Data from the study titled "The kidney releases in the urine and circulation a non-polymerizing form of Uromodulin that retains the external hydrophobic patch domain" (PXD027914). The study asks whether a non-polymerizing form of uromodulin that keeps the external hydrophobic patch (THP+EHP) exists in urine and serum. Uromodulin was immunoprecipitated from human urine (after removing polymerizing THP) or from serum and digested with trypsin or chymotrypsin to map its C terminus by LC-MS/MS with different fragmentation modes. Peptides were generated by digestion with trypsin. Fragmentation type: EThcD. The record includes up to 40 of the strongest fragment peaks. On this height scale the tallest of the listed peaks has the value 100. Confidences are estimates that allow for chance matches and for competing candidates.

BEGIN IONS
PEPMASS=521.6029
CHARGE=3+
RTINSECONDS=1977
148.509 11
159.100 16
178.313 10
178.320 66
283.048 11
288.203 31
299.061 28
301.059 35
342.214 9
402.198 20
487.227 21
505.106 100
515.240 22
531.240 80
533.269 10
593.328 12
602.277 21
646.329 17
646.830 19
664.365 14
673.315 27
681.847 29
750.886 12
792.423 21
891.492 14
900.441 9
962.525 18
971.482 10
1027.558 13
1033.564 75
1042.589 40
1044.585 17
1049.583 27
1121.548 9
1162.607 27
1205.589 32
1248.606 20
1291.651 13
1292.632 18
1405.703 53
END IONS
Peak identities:
y2 +IR	288.203
y10	1049.583
z1 +R	159.100
z5	593.328
z6 +A	664.365
z7 +Q	792.423
z8 +V	891.492
z9 +A	962.525
z10 +A	1033.564
z11 +E	1162.607
z12 +E	1291.651
z12^2	646.329
z13^2 +A	681.847
c4	402.198
c5 +E	531.240
c6 +A	602.277
c7 +A	673.315
c9 +VQ	900.441
c10 +A	971.482
c12 +HP	1205.589
c13 +S	1292.632
c14 +I	1405.703
z12^2 isotope	646.830
Assignment: SPAEEAAVQAHPSIR (high)
PTMs: none
Chemical formula: C66H107N21O23
Theoretical neutral mass: 1561.7849 Da
Bonds covered: 12 of 14
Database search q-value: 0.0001